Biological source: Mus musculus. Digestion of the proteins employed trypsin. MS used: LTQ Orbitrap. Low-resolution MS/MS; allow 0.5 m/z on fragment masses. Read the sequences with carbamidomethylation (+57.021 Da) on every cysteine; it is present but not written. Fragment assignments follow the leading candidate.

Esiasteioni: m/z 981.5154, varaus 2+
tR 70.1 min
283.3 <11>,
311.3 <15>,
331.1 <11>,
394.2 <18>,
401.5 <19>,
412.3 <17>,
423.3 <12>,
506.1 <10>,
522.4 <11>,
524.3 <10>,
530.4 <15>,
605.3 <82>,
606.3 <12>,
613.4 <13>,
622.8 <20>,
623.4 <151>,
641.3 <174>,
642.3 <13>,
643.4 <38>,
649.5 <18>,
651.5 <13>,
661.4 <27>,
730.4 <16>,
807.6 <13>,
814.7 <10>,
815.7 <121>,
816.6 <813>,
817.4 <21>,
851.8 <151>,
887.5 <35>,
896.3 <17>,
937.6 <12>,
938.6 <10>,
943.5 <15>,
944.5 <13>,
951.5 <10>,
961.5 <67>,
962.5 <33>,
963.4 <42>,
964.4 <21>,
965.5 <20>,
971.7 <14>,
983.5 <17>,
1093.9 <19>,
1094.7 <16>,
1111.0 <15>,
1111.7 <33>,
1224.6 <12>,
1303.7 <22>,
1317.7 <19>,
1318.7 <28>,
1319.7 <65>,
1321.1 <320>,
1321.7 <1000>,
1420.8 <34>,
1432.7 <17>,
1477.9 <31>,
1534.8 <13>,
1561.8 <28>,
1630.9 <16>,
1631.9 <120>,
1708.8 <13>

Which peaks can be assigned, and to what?
643.4 y5 | 983.5 y8 | 1111.7 y9 | 1321.7 y11 | 661.4 y11 2+ | 1420.8 y12 | 1477.9 y13 | 1631.9 y15 | 816.6 y15 2+ | 851.8 y16 2+ | 887.5 y17 2+ | 641.3 b8 | 1319.7 b14 | 1561.8 b16 | 1303.7 y11-H2O | 623.4 b8-H2O | 961.5 b11-H2O | 642.3 b8 isotope

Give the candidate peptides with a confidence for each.
TSAAPGGVPLQPQDLEFTK[Label:13C(6)], probability 99%

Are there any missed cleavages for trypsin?
None.

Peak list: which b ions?
b8, b14 and b16.

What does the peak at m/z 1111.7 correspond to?
The peak at m/z 1111.7 is y9: the last 9 residues (QPQDLEFTK), charge 1+.

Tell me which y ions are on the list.
y5, y8, y9, y11, y12, y13, y15, y16 and y17.